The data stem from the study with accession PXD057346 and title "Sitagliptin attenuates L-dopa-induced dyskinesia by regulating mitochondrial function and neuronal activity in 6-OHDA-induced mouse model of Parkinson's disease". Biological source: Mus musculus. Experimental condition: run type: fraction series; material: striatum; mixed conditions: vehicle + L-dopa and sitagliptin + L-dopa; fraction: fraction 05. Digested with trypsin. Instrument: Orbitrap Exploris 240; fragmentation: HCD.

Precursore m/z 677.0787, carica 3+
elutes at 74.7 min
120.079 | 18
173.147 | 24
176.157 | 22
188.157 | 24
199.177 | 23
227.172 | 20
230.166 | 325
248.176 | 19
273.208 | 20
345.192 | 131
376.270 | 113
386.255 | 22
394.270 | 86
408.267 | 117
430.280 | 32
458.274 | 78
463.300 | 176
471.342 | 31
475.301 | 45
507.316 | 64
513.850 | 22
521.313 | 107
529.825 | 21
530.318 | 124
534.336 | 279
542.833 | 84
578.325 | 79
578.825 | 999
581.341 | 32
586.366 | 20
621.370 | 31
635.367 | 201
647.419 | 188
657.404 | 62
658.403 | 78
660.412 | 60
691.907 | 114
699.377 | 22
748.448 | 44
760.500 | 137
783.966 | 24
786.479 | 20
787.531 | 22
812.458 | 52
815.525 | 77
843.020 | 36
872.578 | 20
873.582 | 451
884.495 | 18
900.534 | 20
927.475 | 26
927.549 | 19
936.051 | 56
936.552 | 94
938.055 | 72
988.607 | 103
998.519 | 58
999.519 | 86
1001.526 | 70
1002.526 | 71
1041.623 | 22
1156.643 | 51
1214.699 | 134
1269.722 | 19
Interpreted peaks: 199.177: int LL-28 | 227.172: int LL | 230.166: cleaved tag | 345.192: b1 | 376.270: y1 | 408.267: b3^2 | 430.280: a2 | 458.274: b2 | 463.300: y2 | 471.342: int LK(tmt) | 521.313: b5^2 | 534.336: y3 | 578.825: b6^2 | 635.367: b7^2 | 647.419: y4 | 691.907: b8^2 | 699.377: int K(tmt)PEN(deam) | 748.448: b9^2 | 760.500: y5 | 783.966: b10^2 | 786.479: y10^2 | 787.531: a3 | 815.525: b3 | 843.020: y11^2 | 873.582: y6 | 988.607: y7 | 1041.623: b5 | 1156.643: b6 | 1214.699: y9 | 1269.722: b7
Best candidate: (tmt)-DLK(tmt)PEN(deam)LLLASK(tmt)
Est. probability: 99%
Modified residues: a TMT 6/10/11-plex tag on the N-terminus, a TMT 6/10/11-plex tag on K3, deamidation on N6 and a TMT 6/10/11-plex tag on K12; Molecular formula: C84[13C]12H164N17[15N]3O26; Matched intensity: 72%; Cleavages seen: 10 of 11; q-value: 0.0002; Precursor neutral mass: 2028.214 Da